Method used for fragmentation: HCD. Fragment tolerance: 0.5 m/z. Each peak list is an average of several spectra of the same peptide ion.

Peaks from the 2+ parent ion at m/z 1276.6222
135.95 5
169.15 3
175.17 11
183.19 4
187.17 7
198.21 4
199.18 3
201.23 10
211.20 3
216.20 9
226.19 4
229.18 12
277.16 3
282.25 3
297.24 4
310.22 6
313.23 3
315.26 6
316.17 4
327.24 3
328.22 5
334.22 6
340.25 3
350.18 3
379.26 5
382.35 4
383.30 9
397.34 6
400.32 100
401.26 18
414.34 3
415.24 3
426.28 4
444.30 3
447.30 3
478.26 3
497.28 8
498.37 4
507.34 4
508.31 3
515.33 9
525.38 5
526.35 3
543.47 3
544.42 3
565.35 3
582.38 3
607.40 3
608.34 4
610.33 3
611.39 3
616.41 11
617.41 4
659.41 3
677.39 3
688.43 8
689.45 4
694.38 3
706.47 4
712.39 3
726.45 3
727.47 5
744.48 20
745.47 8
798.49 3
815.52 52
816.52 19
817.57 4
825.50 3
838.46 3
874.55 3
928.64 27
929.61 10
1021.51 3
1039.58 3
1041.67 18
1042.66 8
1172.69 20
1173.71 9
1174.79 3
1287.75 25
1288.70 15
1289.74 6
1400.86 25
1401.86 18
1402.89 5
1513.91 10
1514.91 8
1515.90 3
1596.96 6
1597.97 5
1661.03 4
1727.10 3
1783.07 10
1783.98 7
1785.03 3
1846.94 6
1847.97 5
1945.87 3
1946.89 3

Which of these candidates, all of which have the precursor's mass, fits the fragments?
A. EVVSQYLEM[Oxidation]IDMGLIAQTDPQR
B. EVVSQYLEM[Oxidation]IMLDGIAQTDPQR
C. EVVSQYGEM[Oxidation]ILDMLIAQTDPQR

Answer: C

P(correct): 99%
Labelled peaks:
175.17  y(1)
201.23  a(2)
211.20  b(2)-H2O
229.18  b(2)
310.22  b(3)-H2O
328.22  b(3)
382.35  y(3)-H2O
383.30  y(3)-NH3
397.34  b(4)-H2O
400.32  y(3)
401.26  y(3) M+1
415.24  b(4)
497.28  y(4)-H2O
515.33  y(4)
525.38  b(5)-H2O
543.47  b(5)
616.41  y(5)
617.41  y(5) M+1
688.43  b(6)-H2O
706.47  b(6)
726.45  y(6)-H2O
727.47  y(6)-NH3
744.48  y(6)
798.49  y(7)-NH3
815.52  y(7)
816.52  y(7) M+1
874.55  b(8)-H2O
928.64  y(8)
929.61  y(8) M+1
1021.51  b(9)-H2O
1039.58  b(9)
1041.67  y(9)
1042.66  y(9) M+1
1172.69  y(10)
1173.71  y(10) M+1
1287.75  y(11)
1288.70  y(11) M+1
1400.86  y(12)
1401.86  y(12) M+1
1513.91  y(13)
1514.91  y(13) M+1
1596.96  a(14)
1661.03  y(14)
1846.94  y(16)
1847.97  y(16) M+1